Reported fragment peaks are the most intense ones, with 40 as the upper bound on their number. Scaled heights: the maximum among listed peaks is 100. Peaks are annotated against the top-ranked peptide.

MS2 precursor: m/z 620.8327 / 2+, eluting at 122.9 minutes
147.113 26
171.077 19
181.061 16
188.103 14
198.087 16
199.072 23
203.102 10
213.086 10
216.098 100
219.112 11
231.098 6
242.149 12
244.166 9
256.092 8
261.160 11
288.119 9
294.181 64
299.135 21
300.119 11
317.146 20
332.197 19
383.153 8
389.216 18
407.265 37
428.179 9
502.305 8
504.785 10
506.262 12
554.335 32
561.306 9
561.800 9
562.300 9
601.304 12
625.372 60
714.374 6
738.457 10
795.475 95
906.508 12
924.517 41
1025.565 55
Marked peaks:
147.11: y1 +K
294.18: y2 +F
407.27: y3 +L
554.34: y4 +F
625.37: y5 +A
738.46: y6 +I
795.48: y7 +G
924.52: y8 +E
1025.57: y9 +T
216.10: b2 +TN
317.15: b3 +T
906.51: y8-H2O
561.31: y10-H2O++
561.80: y10-NH3++
198.09: b2-H2O
199.07: b2-NH3
299.14: b3-H2O
300.12: b3-NH3
428.18: b4-H2O
188.10: a2
203.10: int TE-CO
213.09: int TE-H2O
219.11: int AF
231.10: int TE
242.15: int GIA
261.16: int FL
288.12: int TEG
332.20: int IAF
389.22: int GIAF
562.30: y10-NH3++ iso1
Proposed peptides:
- TNTEGIAFLFK - firm
Calculated monoisotopic mass: 1239.6499 Da
Explained intensity: 88%
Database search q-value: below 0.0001
Source protein: Dihydrolipoyl dehydrogenase (B9G79_05640, A0A1Z3N6K9)
Taxon: Bdellovibrio bacteriovorus
Residues whose order the peaks leave open: T1-N2

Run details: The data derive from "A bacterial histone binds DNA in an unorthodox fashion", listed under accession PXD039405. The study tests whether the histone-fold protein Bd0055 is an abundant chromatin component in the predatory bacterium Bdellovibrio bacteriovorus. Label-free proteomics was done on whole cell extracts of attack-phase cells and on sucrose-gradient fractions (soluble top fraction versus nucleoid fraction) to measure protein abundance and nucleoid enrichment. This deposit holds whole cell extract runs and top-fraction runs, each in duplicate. Recorded for this sample: organism: Bdellovibrio bacteriovorus; material: cells; extract: whole cell extract; method: Q Exactive, HCD, 120 min gradient. The proteins underwent trypsin digestion. Frag. method: HCD.